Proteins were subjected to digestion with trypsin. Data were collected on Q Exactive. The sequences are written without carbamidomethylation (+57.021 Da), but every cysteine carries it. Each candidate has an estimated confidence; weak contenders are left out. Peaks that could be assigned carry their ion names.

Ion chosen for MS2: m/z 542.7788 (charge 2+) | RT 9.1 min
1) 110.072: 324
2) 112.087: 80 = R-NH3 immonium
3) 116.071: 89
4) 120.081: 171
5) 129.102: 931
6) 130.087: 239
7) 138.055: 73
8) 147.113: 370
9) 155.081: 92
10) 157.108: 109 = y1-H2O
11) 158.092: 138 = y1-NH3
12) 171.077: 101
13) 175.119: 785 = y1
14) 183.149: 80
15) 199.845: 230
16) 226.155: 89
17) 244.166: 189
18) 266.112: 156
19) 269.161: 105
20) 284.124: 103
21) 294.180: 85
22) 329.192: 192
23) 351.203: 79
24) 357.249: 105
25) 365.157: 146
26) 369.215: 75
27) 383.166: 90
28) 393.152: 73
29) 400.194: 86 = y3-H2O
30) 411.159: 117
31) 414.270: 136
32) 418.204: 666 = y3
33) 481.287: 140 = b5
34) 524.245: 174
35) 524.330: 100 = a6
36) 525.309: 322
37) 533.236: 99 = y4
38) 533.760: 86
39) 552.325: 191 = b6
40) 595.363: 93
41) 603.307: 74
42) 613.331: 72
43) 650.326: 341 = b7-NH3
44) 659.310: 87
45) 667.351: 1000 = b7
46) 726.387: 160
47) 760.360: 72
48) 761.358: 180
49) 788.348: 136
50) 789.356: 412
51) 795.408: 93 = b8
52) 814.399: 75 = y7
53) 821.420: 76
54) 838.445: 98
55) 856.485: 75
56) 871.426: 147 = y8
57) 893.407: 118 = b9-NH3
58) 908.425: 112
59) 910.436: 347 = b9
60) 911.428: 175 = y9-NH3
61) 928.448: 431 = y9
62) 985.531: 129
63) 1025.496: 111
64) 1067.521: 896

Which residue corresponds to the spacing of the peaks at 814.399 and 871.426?
That is a gap of 57.027, so it matches glycine (G) (residue mass 57.021).

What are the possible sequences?
RGGPLADQDR
Conf.: 99%
Not ruled out: none found

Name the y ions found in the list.
y1, y3, y4, y7, y8 and y9.

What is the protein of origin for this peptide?
NADH dehydrogenase [ubiquinone] flavoprotein 1, mitochondrial (LOC408367, A0A7M7R2Q7), residues 51 to 60.

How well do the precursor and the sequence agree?
The m/z calculates to 542.7783, so the error is +0.9 ppm.